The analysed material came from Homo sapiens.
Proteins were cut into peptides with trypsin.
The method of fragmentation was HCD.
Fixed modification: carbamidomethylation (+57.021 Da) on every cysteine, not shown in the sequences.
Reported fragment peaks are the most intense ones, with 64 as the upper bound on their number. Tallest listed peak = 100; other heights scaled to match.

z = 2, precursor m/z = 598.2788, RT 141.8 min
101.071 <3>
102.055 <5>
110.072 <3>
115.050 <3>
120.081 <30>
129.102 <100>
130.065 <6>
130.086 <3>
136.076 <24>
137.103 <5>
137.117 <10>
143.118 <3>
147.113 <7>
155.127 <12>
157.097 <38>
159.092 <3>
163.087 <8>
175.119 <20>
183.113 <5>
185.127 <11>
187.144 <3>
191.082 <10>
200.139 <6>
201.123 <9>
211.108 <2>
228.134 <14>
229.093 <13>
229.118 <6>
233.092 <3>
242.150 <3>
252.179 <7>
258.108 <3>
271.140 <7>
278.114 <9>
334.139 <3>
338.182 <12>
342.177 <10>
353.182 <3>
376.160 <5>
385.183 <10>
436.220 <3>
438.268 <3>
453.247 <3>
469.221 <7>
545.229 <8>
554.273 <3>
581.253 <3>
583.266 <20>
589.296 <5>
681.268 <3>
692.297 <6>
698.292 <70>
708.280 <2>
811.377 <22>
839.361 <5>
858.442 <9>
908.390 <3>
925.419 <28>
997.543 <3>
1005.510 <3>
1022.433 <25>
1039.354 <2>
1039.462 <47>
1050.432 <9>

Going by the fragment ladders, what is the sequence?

At charge 2+, a precursor m/z of 598.2788 gives a neutral mass of 1194.543 Da.

y ions read from the C-terminal end; the starting point is water plus a proton (19.018):
y1 175.119: +156.101 = R
y2 338.182: +163.063 = Y
y3 469.221: +131.039 = M
y4 583.266: +114.045 = N
y5 698.292: +115.026 = D
y6 811.377: +113.085 = L/I
y7 925.419: +114.042 = N
y8 1039.462: +114.043 = N
Remainder from the last y ion to MH+: 156.09 = possibly R, or G + V

b series, read from the N-terminus, starting from a proton (1.007):
b? 157.097: +156.090 = possibly R, or G + V
b? 271.140: +114.043 = N
b? 385.183: +114.043 = N

These steps get as far as <156.090>NNLDNMYR, leaving the gaps open. L is written for L/I.

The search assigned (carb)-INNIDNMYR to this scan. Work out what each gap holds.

156.090 = (carb)-I (calculated 156.090)
Peptide mass: 1194.545 Da (calculated).

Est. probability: 0.99
Marked peaks: 129.102: a1 | 698.292: y5 | 1039.462: y8 | 157.097: b1 | 925.419: y7 | 1022.433: y8-NH3 | 136.076: imm(Y) | 811.377: y6 | 583.266: y4 | 175.119: y1 | 228.134: internal NI | 229.093: internal NN | 338.182: y2 | 385.183: b3 | 342.177: internal NNI | 201.123: internal ID-CO | 271.140: b2 | 469.221: y3 | 200.139: internal NI-CO | 229.118: internal ID | 908.390: y7-NH3 | 681.268: y5-NH3